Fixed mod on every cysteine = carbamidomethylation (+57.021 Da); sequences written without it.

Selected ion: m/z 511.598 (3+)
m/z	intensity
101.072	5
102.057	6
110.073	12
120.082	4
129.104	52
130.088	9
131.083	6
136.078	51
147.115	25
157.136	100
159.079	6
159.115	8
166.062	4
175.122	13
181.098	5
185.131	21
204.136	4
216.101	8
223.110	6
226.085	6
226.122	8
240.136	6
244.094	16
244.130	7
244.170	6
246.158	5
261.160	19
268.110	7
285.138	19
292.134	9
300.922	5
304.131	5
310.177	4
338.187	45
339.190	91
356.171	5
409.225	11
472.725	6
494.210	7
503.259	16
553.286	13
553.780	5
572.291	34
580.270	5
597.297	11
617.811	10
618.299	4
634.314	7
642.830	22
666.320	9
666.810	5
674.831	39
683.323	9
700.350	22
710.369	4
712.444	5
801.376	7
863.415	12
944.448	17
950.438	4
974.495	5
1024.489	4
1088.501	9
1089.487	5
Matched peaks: {"157.136": "a2", "129.104": "y1-H2O", "674.831": "y11(2+)", "147.115": "y1", "642.830": "y11-CH4SO(2+)", "185.131": "b2", "261.160": "y2", "553.286": "y9(2+)", "617.811": "y10(2+)", "666.320": "y11-NH3(2+)", "130.088": "y1-NH3", "244.130": "y2-NH3", "102.057": "E immonium", "131.083": "y2(2+)"}
Candidates, best first:
1) AINEMM(ox)DRPVVNK (prob. 0.55)
2) AINEM(ox)MDRPVVNK (prob. 0.40)
These differ only in where the modification sits.
Source protein: tRNA 5-hydroxyuridine methyltransferase (trmR, A0AAW9JVG7)
Organism: Carnobacterium maltaromaticum
Neutral mass: 1531.772 Da

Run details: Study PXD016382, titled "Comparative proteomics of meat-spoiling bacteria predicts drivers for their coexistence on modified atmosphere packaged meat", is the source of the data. Conditions of this sample: material: bacterial cells; medium: meat simulation medium; time: exponential growth phase. Proteins were subjected to digestion with trypsin. Fragmentation by HCD; spectra measured on Q Exactive HF-X.